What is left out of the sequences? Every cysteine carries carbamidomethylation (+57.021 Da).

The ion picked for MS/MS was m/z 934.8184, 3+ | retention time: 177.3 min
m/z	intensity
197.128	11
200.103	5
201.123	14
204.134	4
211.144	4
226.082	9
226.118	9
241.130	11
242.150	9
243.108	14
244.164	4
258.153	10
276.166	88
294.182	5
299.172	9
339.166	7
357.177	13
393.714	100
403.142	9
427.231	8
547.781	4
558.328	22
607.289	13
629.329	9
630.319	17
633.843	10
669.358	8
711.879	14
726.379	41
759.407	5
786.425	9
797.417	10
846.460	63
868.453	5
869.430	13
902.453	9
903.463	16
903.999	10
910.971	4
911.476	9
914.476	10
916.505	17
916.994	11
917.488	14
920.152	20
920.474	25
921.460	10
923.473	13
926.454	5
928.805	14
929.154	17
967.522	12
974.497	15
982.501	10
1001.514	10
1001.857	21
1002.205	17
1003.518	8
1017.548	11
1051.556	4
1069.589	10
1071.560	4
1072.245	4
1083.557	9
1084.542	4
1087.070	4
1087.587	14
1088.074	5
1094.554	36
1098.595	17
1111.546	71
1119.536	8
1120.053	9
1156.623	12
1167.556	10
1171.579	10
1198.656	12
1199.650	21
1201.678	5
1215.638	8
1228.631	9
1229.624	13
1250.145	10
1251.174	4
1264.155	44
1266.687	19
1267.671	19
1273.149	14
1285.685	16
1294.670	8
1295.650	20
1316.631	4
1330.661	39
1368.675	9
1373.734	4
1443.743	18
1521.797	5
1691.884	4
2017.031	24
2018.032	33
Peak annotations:
393.71 → y_6²⁺
276.17 → y_2
1111.55 → b_9
846.46 → y_15²⁺
1264.16 → b_22²⁺
1094.55 → y_9-NH3
2018.03 → b_18+i
2017.03 → b_18
1295.65 → b_11
1098.60 → y_19²⁺
929.15 → p-NH3³⁺
630.32 → y_5
1273.15 → y_22²⁺
201.12 → int(SL)
928.81 → p-H2O³⁺
607.29 → b_5
869.43 → b_7
967.52 → y_17²⁺
197.13 → int(PV)
241.13 → b_2-NH3
982.50 → b_8
258.15 → b_2
911.48 → y_16²⁺+i
786.43 → y_6
1083.56 → a_9
902.45 → y_16-NH3²⁺
226.12 → int(PQ)
1294.67 → y_11-NH3
1087.07 → b_19²⁺
910.97 → y_16²⁺
211.14 → int(LP)
547.78 → y_9-NH3²⁺
1691.88 → b_15
Call: TRGYEYVLEPSPVSLPLDRPQETR
Conf.: 0.90
Mods: none
Theoretical neutral mass: 2801.4348 Da
Precursor error: -0.5 ppm
Bond coverage: 10 of 23
Protein match: RCC1-like G exchanging factor-like protein (RCC1L, Q96I51)
Location: 152-175
Organism: Homo sapiens
Precursor neutral mass: 2801.433 Da
Residues the ladder does not order: T1-R2, G3-E5, Y6-V7, P10-S11, P12-L15, P16-D18, P20-E22, T23-R24

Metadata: Material from Homo sapiens was analysed. The sample: material: high-grade serous ovarian tumour tissue; clinical group: high-grade serous ovarian cancer. Proteins were proteolysed with trypsin. Tandem mass spectra were obtained by HCD.